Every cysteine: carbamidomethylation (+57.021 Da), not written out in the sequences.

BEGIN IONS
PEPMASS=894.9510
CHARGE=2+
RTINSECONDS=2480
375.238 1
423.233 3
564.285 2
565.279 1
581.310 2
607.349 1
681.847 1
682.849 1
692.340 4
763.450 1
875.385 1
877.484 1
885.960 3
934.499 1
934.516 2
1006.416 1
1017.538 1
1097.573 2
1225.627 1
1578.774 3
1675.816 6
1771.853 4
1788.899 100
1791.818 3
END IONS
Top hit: LPSEHQYGNGVAIFTR [99%]
Modified residues: none; Molecular formula: C80H121N23O24; Theoretical neutral mass: 1787.8955 Da; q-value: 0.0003; Protein: methylmalonate-semialdehyde dehydrogenase (CoA acylating) (CCNA_02357, A0A0H3CA89); Residues: 403-418; Taxon: Caulobacter vibrioides; Termini: one end was not made by the enzyme; Order taken from the database: S3-E4, G10-V11, A12-I13, F14-R16
Peaks accounted for: 423.233 y3, 564.285 b5, 607.349 y5, 681.847 y12^2, 692.340 b6, 763.450 y7, 877.484 y8, 885.960 parent-18^2, 934.516 y9, 1097.573 y10, 1225.627 y11, 1578.774 y14, 1675.816 y15, 1788.899 parent

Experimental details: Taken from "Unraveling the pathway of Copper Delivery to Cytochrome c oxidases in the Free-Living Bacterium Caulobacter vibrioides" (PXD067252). Biological source: Caulobacter vibrioides NA1000. Recorded for this sample: strain: NA1000; material: whole cells. Protease used: trypsin. Note that the instrument was timsTOF Pro.